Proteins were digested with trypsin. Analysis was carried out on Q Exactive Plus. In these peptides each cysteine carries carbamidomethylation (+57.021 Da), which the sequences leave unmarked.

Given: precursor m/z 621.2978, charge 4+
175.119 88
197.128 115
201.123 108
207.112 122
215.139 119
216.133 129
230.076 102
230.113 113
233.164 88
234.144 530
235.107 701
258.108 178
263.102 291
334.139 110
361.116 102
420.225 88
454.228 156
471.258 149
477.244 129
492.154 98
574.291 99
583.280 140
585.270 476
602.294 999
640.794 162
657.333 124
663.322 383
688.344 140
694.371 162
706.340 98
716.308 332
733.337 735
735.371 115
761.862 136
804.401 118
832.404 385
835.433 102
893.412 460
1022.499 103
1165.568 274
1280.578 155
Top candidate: KIDNMMVQELDGSKTEWGWSK (confidence 99%)
PTMs: none; Chemical formula: C108H168N28O35S2; Calculated mass: 2481.1668 Da; Precursor error: -1.9 ppm; Share of listed intensity explained: 71%; Observed mass: 2481.162 Da; Order taken from the database: K1-N4, E9-L10, G12-K14, T15-E16, S20-K21
Peak identities: y2-H2O (216.13) | internal DN (230.08) | internal QE-CO (230.11) | y2 (234.14) | internal QE (258.11) | internal DNM (361.12) | y3 (420.23) | b4-NH3 (454.23) | b4 (471.26) | y4 (477.24) | internal DNMM (492.15) | y10 2+ (583.28) | b5-NH3 (585.27) | b5 (602.29) | y11 2+ (640.79) | y5 (663.32) | y12-H2O 2+ (688.34) | b6-NH3 (716.31) | b6 (733.34) | y13 2+ (761.86) | b7 (832.40) | y7 (893.41) | y10 (1165.57) | y11 (1280.58)